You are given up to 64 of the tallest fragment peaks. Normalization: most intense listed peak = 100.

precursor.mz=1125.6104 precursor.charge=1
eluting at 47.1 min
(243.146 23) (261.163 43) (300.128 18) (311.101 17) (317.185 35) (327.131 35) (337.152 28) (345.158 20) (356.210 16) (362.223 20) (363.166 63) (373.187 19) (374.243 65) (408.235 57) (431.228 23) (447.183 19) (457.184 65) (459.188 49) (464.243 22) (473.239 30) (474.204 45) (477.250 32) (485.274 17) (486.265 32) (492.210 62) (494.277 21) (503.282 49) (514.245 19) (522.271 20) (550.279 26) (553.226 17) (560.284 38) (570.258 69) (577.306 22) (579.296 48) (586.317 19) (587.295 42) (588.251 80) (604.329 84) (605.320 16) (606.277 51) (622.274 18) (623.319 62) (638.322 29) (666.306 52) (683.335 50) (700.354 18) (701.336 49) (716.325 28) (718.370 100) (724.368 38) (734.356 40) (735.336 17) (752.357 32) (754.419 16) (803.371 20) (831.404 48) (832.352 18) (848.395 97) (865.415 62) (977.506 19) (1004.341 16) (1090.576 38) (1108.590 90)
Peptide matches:
1) FLFNTENKL | 99%
Molecular formula: C53H80N12O15; Precursor error: +14.7 ppm; Backbone bonds with an ion: 5 of 8; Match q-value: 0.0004; From protein: Isopentenyl-diphosphate Delta-isomerase 1 (IDI1, Q13907); Location: 57-65; Species: Homo sapiens
Interpreted peaks: 243.15 = internal NK, 261.16 = b2, 345.16 = internal FNT-H2O, 363.17 = internal FNT, 374.24 = y3, 408.24 = b3, 459.19 = internal NTEN, 473.24 = internal TENK, 485.27 = y4-H2O, 486.27 = y4-NH3, 492.21 = internal FNTE, 494.28 = a4, 503.28 = y4, 522.27 = b4, 586.32 = y5-H2O, 587.30 = y5-NH3, 604.33 = y5, 605.32 = b5-H2O, 606.28 = b5-NH3, 623.32 = b5, 700.35 = y6-H2O, 701.34 = y6-NH3, 718.37 = y6, 724.37 = a6, 734.36 = b6-H2O, 735.34 = b6-NH3, 752.36 = b6, 848.40 = b7-H2O, 1108.59 = parent-NH3

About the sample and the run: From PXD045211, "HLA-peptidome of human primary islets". Sample from Homo sapiens. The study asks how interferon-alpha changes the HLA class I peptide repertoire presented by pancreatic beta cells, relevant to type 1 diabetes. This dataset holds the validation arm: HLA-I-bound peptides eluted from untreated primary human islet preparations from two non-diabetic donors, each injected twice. The sample: material: pancreatic islets; clinical group: non-diabetic donor; treatment: none (untreated); extract: HLA class I-bound peptides (W6/32 immunoprecipitation). Which protease was used? None; the peptides were measured undigested. Data were collected on timsTOF SCP.